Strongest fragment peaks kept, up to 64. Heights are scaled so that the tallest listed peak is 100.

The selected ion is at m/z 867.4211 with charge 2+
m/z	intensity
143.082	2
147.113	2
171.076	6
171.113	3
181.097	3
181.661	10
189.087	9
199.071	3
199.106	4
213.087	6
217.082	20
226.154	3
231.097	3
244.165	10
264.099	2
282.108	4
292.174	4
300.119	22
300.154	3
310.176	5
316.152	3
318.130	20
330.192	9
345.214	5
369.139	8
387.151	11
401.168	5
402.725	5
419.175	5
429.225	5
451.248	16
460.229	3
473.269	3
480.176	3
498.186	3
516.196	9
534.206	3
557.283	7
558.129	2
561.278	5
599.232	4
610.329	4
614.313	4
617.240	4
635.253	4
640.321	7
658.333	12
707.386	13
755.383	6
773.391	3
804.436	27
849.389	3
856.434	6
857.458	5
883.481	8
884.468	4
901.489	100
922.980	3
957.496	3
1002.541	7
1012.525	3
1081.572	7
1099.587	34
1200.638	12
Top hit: SETSETPTPPPHQTPK
Match confidence: 99%
Close rivals: n/a
Chemical formula: C74H116N20O28
Protein: Conserved hypothetical proline rich protein (Rv3706c, I6X849)
Position in protein: 5-20
Organism: Mycobacterium tuberculosis
Order taken from the database: S1-E2, S4-E5
Matched peaks: y1 = 147.113; int TP-CO = 171.113; int TP-H2O = 181.097; a2 = 189.087; b2-H2O = 199.071; int TP = 199.106; int ET-H2O = 213.087; b2 = 217.082; y2-H2O = 226.154; int ET = 231.097; y2 = 244.165; b3-H2O = 300.119; int TPT = 300.154; b3 = 318.130; y3 = 345.214; b4-H2O = 387.151; int TSET = 419.175; int PPPH = 429.225; y8++ = 451.248; int PPHQ = 460.229; y4 = 473.269; b5-H2O = 516.196; b5 = 534.206; int PPPHQ = 557.283; int PPHQT = 561.278; y5 = 610.329; b6-H2O = 617.240; b6 = 635.253; int PPPHQT = 658.333; y6 = 707.386; y7 = 804.436; y8-H2O = 883.481; y8-NH3 = 884.468; y8 = 901.489; y9 = 1002.541; y10-H2O = 1081.572; y10 = 1099.587; y11 = 1200.638

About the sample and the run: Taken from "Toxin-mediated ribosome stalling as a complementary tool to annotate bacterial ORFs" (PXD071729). The sample is from Mycobacterium tuberculosis H37Rv. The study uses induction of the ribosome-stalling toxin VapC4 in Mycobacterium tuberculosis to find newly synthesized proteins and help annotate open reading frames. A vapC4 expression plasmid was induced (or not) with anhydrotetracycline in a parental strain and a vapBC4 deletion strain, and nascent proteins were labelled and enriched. Protein digestion was performed with trypsin. Data were collected on Orbitrap Eclipse.